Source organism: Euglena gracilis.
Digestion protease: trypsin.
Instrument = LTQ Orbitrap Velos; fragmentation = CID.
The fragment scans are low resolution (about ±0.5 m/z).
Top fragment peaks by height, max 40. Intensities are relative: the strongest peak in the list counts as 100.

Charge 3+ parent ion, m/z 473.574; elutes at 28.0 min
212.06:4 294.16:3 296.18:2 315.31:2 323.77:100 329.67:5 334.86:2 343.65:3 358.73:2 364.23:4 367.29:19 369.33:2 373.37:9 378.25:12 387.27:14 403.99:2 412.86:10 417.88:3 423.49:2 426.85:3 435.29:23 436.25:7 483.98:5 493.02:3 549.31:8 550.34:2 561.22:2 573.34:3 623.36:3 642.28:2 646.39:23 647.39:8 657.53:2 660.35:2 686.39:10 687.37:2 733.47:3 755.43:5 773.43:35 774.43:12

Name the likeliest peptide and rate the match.
VRDDSISPNPYR 0.99

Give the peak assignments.
y3: 435.29
y4: 549.31
y5: 646.39
y5(2+): 323.77
y6: 733.47
y6(2+): 367.29
b5: 573.34
b6: 686.39
b6(2+): 343.65
b7: 773.43
b7(2+): 387.27
b9(2+): 493.02
b7-18: 755.43
b7-18(2+): 378.25
b8-18(2+): 426.85
y3 iso1: 436.25
y4 iso1: 550.34
y5 iso1: 647.39
b6 iso1: 687.37
b7 iso1: 774.43

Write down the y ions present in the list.
y3, y4, y5 and y6.

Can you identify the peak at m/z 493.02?
mz=493.02; ion=b9(2+); description=the first 9 residues (VRDDSISPN), charge 2+

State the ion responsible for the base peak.
The peak at m/z 323.77 comes from y5(2+), that is, the last 5 residues (PNPYR), charge 2+.